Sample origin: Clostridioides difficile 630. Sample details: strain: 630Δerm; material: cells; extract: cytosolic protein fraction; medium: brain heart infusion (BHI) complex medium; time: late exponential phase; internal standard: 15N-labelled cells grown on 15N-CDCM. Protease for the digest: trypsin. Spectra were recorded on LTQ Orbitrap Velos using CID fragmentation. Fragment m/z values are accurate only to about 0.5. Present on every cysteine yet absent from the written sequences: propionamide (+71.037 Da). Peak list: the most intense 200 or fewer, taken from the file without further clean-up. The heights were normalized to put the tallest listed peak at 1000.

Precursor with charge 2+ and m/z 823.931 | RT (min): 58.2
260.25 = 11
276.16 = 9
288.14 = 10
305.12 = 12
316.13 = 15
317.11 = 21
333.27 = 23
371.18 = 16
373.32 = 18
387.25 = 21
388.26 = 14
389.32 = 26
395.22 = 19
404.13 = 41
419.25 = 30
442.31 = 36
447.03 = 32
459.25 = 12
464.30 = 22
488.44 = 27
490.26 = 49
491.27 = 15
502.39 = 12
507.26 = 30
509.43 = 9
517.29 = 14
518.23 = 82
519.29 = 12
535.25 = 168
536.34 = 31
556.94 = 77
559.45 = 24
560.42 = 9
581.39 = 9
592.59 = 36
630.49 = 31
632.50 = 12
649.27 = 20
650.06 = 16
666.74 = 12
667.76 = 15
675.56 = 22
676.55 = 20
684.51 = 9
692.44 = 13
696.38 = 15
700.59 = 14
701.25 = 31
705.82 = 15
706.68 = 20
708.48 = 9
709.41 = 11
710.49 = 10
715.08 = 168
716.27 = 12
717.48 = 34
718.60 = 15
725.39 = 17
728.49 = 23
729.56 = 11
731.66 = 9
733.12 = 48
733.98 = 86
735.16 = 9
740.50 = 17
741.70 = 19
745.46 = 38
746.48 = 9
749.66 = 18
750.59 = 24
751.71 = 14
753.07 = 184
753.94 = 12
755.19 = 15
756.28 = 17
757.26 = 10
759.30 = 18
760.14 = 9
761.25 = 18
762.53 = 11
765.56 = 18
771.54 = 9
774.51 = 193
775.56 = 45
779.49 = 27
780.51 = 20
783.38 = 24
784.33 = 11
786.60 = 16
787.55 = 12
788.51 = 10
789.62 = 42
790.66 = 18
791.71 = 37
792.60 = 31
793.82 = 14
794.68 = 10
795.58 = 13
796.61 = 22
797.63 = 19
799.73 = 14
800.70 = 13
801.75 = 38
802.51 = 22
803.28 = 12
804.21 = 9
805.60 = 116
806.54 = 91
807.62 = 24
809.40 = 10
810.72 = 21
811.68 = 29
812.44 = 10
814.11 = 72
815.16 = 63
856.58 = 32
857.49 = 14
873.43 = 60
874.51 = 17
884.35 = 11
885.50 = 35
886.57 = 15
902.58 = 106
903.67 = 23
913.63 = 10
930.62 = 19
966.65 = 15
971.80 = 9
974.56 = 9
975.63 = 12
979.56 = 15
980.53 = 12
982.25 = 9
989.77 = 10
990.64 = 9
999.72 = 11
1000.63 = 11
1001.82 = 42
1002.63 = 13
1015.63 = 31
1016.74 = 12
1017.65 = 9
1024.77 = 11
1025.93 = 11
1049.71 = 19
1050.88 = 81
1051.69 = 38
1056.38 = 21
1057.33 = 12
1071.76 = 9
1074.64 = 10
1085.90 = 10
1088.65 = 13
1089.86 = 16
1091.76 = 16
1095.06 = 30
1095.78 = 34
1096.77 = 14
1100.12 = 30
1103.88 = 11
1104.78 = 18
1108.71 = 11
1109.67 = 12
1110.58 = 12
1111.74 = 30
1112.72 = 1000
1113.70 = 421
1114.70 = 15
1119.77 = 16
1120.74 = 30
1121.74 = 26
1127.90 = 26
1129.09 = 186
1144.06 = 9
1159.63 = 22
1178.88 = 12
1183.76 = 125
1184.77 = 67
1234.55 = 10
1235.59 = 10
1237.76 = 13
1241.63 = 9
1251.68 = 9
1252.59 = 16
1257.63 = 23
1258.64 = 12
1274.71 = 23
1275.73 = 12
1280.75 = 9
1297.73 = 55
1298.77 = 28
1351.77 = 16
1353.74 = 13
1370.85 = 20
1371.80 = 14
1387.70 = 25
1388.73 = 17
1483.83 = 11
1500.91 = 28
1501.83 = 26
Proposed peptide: FAMNAPIQGSAADIIK, confident, 99%
Theoretical neutral mass: 1645.8498 Da | Bonds covered: 13 of 15 | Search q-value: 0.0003 | Protein: DNA polymerase I (polA, Q18AY7) | Residues whose order the peaks leave open: F1-A2, G9-S10
Assignments:
m/z 488.44: y4
m/z 559.45: y5
m/z 630.49: y6
m/z 774.51: y8
m/z 902.58: y9
m/z 1015.63: y10
m/z 1112.72: y11
m/z 556.94: y11++
m/z 1183.76: y12
m/z 1297.73: y13
m/z 715.08: y14++
m/z 464.30: b4
m/z 535.25: b5
m/z 745.46: b7
m/z 873.43: b8
m/z 1159.63: b12
m/z 1274.71: b13
m/z 1387.70: b14
m/z 1500.91: b15
m/z 885.50: y9-NH3
m/z 518.23: b5-NH3
m/z 728.49: b7-NH3
m/z 1257.63: b13-NH3
m/z 507.26: a5
m/z 519.29: b5-NH3 13C
m/z 536.34: b5 13C
m/z 560.42: y5 13C
m/z 729.56: b7-NH3 13C
m/z 746.48: b7 13C
m/z 775.56: y8 13C
m/z 874.51: b8 13C
m/z 886.57: y9-NH3 13C
m/z 903.67: y9 13C
m/z 1016.74: y10 13C
m/z 1113.70: y11 13C
m/z 1184.77: y12 13C
m/z 1258.64: b13-NH3 13C
m/z 1275.73: b13 13C
m/z 1298.77: y13 13C
m/z 1388.73: b14 13C
m/z 1501.83: b15 13C